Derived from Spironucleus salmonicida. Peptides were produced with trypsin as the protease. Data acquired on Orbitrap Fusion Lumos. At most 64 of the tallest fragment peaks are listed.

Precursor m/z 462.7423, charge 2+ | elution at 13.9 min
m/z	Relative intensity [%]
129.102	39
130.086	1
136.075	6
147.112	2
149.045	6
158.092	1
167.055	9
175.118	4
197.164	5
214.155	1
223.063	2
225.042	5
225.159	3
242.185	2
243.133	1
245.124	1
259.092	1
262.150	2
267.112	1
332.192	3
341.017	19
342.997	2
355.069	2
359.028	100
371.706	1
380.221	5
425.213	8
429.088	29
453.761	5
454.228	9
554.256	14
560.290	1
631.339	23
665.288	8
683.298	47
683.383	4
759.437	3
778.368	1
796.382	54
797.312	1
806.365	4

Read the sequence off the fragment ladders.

The precursor ion (m/z 462.7423, charge 2+) has a neutral mass of 923.470 Da.

y ladder (C-terminus first), start = water + proton (19.018):
y1 175.118: +156.100 = R
y2 262.150: +87.032 = S
y3 425.213: +163.063 = Y
y4 554.256: +129.043 = E
y5 683.298: +129.042 = E
y6 796.382: +113.084 = L/I
The gap from the last y ion to the whole peptide (MH+) is 128.10, which corresponds to K

Result: KLEEYSR, 923.471 Da (calculated). Caveat: nothing in these steps tells L from I.

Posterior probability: 0.99
Identified fragments:
  136.075 imm. Y
  158.092 y1-NH3
  175.118 y1
  225.159 b2-NH3
  242.185 b2
  245.124 y2-NH3
  262.150 y2
  425.213 y3
  454.228 prec-NH3^2
  554.256 y4
  665.288 y5-H2O
  683.298 y5
  778.368 y6-H2O
  796.382 y6